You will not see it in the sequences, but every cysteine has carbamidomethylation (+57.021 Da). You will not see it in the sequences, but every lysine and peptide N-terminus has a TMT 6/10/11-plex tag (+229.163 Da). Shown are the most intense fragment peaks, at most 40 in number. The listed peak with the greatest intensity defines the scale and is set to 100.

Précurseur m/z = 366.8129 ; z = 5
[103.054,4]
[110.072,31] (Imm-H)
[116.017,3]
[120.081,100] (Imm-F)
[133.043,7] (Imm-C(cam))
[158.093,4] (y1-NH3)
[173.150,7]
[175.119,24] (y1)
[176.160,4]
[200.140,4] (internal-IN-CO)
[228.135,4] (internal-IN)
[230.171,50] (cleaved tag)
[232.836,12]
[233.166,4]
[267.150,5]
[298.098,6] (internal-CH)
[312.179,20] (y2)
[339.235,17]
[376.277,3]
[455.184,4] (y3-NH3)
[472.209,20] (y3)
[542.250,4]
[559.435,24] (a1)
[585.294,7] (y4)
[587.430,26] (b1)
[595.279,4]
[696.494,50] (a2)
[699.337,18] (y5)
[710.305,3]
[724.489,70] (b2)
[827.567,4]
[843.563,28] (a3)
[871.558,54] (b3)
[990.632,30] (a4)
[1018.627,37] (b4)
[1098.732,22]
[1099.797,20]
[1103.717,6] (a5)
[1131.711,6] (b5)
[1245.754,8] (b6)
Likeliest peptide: KHFFINICHR [0.99]
Mods: only the fixed ones
Molecular formula: C79[13C]8H134N22[15N]2O17S
Calculated monoisotopic mass: 1829.0289 Da
Mass error: -0.4 ppm
Explained intensity: 84%
Cleavages seen: 9 of 9
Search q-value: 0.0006
Taxon: Homo sapiens

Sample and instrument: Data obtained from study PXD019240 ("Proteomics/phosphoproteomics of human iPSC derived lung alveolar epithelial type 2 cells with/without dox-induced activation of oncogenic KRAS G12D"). Species of origin: Homo sapiens. Recorded for this sample: strain: iPSC line with NKX2-1 GFP and SFTPC tdTomato reporters; material: iPSC-derived alveolar epithelial type 2 cells; genotype: doxycycline-inducible KRAS G12D in AAVS1; extract: whole proteome; tmt mix: doxycycline vs vehicle. Proteolysis was carried out with trypsin. MS/MS acquired on Q Exactive HF-X. Where isotope peaks gave a fragment's charge, it was converted to its singly charged m/z.